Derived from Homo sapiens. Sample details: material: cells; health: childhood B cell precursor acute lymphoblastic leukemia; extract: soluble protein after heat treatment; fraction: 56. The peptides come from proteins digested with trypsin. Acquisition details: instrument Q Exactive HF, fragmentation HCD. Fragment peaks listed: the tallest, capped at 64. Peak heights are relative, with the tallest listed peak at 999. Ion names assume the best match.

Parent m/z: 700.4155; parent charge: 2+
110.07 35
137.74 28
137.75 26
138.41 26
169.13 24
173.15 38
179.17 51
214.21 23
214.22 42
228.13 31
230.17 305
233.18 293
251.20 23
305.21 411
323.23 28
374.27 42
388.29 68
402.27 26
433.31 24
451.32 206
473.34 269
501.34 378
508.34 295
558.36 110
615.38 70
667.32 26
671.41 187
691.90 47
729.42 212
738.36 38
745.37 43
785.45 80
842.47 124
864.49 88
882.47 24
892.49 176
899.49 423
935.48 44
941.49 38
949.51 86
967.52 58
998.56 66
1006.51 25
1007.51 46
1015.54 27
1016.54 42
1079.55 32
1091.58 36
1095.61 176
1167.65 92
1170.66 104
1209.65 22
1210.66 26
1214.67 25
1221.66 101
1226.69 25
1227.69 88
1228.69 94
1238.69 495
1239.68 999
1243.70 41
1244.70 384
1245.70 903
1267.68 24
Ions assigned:
ion	m/z
y1	451.32
y2	508.34
y3	671.41
y4	785.45
y5	842.47
y6	899.49
y7	998.56
b1	402.27
b2	501.34
b3	558.36
b4	615.38
b5	729.42
b6	892.49
b7	949.51
y1-H2O	433.31
y6-NH3	882.47
a1	374.27
a2	473.34
a6	864.49
prec-NH3^2	691.90
cleaved tag	305.21
Proposed peptide: [TMTpro]-PVGGNYGK[TMTpro]
How sure: 99%
Formula: C51[13C]14H104N12[15N]4O17
Monoisotopic mass: 1398.8116 Da
Matched intensity: 40%
Bond coverage: 7 of 7
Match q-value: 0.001
Order not fixed by the main ion series: none